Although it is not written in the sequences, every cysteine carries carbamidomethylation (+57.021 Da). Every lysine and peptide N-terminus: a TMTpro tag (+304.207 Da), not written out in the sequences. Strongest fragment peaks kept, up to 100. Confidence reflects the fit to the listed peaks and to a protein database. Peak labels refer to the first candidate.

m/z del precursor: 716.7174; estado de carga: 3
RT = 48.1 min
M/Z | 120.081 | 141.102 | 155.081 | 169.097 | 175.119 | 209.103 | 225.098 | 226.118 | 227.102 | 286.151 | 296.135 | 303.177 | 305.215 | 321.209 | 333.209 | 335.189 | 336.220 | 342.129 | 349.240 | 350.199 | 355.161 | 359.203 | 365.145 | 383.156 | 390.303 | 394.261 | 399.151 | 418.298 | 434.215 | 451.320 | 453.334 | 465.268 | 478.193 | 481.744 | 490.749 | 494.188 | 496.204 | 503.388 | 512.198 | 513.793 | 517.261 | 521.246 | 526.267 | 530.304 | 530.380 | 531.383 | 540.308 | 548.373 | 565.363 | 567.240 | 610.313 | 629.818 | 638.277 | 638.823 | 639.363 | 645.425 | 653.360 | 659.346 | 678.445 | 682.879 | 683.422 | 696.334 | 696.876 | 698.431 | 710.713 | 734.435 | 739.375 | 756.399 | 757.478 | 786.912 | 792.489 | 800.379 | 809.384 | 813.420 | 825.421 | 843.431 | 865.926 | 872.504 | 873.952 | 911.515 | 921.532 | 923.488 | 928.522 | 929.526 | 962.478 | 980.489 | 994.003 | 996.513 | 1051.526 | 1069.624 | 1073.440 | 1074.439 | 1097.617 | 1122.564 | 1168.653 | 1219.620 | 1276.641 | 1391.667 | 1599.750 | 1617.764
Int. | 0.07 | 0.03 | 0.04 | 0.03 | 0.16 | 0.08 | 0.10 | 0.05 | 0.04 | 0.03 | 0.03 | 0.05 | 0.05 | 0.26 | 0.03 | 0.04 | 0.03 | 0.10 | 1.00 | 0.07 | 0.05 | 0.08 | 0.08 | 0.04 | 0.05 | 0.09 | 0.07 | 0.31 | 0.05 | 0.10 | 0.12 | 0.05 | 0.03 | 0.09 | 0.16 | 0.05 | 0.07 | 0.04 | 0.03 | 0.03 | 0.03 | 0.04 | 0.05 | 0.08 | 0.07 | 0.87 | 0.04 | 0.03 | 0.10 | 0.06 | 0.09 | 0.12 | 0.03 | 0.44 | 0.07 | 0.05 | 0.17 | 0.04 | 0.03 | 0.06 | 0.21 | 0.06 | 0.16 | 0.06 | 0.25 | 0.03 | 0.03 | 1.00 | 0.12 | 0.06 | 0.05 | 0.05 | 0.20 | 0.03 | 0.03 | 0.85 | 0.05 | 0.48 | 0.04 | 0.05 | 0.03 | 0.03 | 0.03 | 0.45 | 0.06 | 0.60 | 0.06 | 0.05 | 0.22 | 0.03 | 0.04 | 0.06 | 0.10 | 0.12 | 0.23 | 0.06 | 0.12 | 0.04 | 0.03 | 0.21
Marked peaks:
  175.12 y1+
  303.18 y2+
  530.30 y4+
  659.35 y5+
  756.40 y6+
  843.43 y7+
  980.49 y8+
  490.75 y8++
  1051.53 y9+
  526.27 y9++
  1122.56 y10+
  1219.62 y11+
  610.31 y11++
  1276.64 y12+
  638.82 y12++
  1391.67 y13+
  696.33 y13++
  1617.76 y15+
  809.38 y15++
  865.93 y16++
  418.30 b1+
  531.38 b2+
  757.48 b4+
  872.50 b5+
  929.53 b6+
  1097.62 b8+
  1168.65 b9+
  653.36 b10++
  696.88 b11++
  873.95 b14++
  923.49 b15++
  286.15 y2-NH3+
  739.38 y6-NH3+
  825.42 y7-H2O+
  962.48 y8-H2O+
  481.74 y8-H2O++
  517.26 y9-H2O++
  629.82 y12-H2O++
  1599.75 y15-H2O+
  800.38 y15-H2O++
  911.52 b6-H2O+
  390.30 a1+
  503.39 a2+
  1069.62 a8+
  710.71 precursor-H2O+++
  141.10 int. PA-CO
  155.08 int. GP
  169.10 int. PA
  209.10 int. AH
  225.10 int. HS
  226.12 int. GPA
  227.10 int. PE
  296.14 int. AHS
  342.13 int. PED
  355.16 int. PEQ
  399.15 int. PEDG
  496.20 int. PEDGP
  567.24 int. PEDGPA
  305.22 tag ion
Interpretation: LIPEDGPAAHSPEQVQR
Certainty: 99%
Mods: only the fixed ones | Chemical formula: C87[13C]7H151N25[15N]2O30 | Calculated monoisotopic mass: 2147.1296 Da | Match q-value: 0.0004 | Protein: 2-oxoglutarate dehydrogenase-like, mitochondrial (Ogdhl, E9Q7L0) | Protein positions: 889-905 | Observed mass: 2147.130 Da | Stretches of unproven order: P3-E4

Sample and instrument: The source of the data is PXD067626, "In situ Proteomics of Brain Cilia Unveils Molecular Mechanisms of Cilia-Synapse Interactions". The biological source of the sample is Mus musculus. Conditions of this sample: extract: streptavidin-enriched biotinylated proteins; fraction: fraction 2. Protein digestion was performed with trypsin. Fragmentation was done with HCD.